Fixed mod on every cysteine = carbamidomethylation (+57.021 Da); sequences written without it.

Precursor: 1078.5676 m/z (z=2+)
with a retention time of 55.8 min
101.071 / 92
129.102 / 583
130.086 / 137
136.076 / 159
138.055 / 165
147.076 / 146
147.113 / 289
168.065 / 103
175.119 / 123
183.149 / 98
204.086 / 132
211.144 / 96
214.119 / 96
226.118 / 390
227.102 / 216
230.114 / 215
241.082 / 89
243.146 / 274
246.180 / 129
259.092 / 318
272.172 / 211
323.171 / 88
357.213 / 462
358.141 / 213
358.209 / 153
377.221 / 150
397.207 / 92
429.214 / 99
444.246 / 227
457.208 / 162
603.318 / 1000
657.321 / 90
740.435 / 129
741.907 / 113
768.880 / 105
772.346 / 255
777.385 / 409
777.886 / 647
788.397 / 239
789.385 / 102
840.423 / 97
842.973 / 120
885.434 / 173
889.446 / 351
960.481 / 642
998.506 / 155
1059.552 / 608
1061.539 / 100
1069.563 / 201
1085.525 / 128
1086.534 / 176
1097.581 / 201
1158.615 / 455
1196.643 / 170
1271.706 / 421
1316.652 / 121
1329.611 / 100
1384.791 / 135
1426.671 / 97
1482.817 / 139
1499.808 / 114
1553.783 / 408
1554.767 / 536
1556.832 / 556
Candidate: EEVNKGDILVVATGQPEMVK
Match confidence: 99%
Modified residues: none | Chemical formula: C93H158N24O32S | Monoisotopic mass: 2155.1195 Da | Mass error: +0.5 ppm | Matched intensity: 62% | Bond coverage: 15 of 19 | Source protein: C-1-tetrahydrofolate synthase, cytoplasmic (MTHFD1, P11586) | Residues: 204-223 | Organism: Homo sapiens
Peak labels: 101.07 (imm Q) | 129.10 (y1-H2O) | 130.09 (y1-NH3) | 147.11 (y1) | 214.12 (int VN) | 226.12 (int QP) | 227.10 (int PE) | 230.11 (int ATG) | 241.08 (b2-H2O) | 243.15 (int NK) | 246.18 (y2) | 259.09 (b2) | 358.14 (int PEM) | 377.22 (y3) | 457.21 (int PEMV) | 603.32 (y5) | 657.32 (b6) | 772.35 (b7) | 788.40 (y7) | 842.97 (y16^2) | 885.43 (b8) | 889.45 (y8) | 960.48 (y9) | 998.51 (b9) | 1059.55 (y10) | 1069.56 (precursor-H2O^2) | 1097.58 (b10) | 1158.62 (y11) | 1196.64 (b11) | 1271.71 (y12) | 1384.79 (y13) | 1499.81 (y14) | 1556.83 (y15)

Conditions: The sample was sourced from Homo sapiens. Experimental condition: material: liver tissue; method: LC-MS/MS, Q Exactive HF. Which fragmentation method? HCD.